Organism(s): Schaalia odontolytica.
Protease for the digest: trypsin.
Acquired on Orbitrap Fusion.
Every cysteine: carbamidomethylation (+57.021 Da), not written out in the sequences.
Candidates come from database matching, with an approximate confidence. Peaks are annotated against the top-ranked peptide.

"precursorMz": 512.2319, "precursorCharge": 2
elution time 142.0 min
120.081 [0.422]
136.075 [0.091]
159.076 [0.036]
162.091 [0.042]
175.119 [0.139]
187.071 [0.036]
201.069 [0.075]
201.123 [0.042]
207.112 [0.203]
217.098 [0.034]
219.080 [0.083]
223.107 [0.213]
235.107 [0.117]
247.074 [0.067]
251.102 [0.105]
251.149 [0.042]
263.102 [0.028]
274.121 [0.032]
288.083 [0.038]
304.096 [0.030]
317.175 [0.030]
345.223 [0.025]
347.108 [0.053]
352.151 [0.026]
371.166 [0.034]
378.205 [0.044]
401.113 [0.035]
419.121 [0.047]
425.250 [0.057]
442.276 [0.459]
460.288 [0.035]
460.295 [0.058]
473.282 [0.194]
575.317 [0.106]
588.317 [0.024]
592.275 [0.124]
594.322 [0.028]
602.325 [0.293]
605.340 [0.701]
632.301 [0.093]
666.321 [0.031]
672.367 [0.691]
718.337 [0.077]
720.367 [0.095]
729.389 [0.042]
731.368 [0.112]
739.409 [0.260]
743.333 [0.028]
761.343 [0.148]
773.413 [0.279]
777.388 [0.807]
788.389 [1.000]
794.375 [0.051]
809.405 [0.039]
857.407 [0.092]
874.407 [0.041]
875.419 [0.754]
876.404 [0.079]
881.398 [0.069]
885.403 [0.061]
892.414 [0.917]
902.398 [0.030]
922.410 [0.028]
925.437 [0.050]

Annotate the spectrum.
y1 +R (175.12), y3 +AV (345.22), y4 +P (442.28), y5 +Y (605.34), y6 +D (720.37), y7 +G (777.39), y8 +D (892.41), b2 +MD (247.07), b3 +G (304.10), b4 +D (419.12), y4-NH3 (425.25), y5-NH3 (588.32), y8-H2O (874.41), b4-H2O (401.11), a2 (219.08), internal DGD (288.08), Imm-Y (136.08)

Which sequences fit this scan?
1. MDGDYPAVR (prob. 0.99)

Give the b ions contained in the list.
b2, b3 and b4.

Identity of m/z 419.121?
The identity of the m/z 419.121 peak is b4: the first 4 residues (MDGD), charge 1+.

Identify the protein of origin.
Beta sliding clamp (FOC40_01175, A0A857A6N0), residues 242 to 250; it is shared, with other genes numbering 3.